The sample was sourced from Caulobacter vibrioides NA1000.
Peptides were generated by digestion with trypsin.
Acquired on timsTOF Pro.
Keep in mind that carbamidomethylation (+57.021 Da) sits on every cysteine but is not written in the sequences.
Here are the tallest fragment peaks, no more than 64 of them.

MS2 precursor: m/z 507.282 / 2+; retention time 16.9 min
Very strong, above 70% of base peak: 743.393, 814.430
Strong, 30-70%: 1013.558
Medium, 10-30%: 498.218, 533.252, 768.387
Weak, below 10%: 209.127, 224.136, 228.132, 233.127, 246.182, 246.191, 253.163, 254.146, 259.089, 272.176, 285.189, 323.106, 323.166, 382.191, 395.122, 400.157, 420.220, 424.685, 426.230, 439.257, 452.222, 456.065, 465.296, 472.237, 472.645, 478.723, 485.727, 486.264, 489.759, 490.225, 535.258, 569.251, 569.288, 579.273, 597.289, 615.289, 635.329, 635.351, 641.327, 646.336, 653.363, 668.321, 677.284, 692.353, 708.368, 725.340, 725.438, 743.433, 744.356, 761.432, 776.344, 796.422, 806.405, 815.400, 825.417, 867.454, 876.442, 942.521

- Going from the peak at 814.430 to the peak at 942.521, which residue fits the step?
  The residue matching the gap of 128.091 is lysine (K), residue mass 128.095.

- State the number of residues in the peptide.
  10 residues long.

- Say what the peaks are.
  246.182 [y(2)] | 533.252 [y(5)] | 646.336 [y(6)] | 743.393 [y(7)] | 814.430 [y(8)] | 942.521 [y(9)] | 653.363 [b(7)] | 768.387 [b(8)] | 867.454 [b(9)] | 796.422 [y(8)-H2O] | 253.163 [b(3)-H2O] | 254.146 [b(3)-NH3] | 635.351 [b(7)-H2O] | 1013.558 [prec] | 498.218 [internal PLGDD] | 597.289 [internal PLGDDV]

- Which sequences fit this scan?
  AKAPLGDDVK
ID confidence: almost certain

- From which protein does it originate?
  Acyl-CoA thioesterase 2 (CCNA_03764, A0A0H3CDZ4), residues 182 to 191.

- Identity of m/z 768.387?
  At m/z 768.387 the ion is b(8), which denotes the first 8 residues (AKAPLGDD), charge 1+.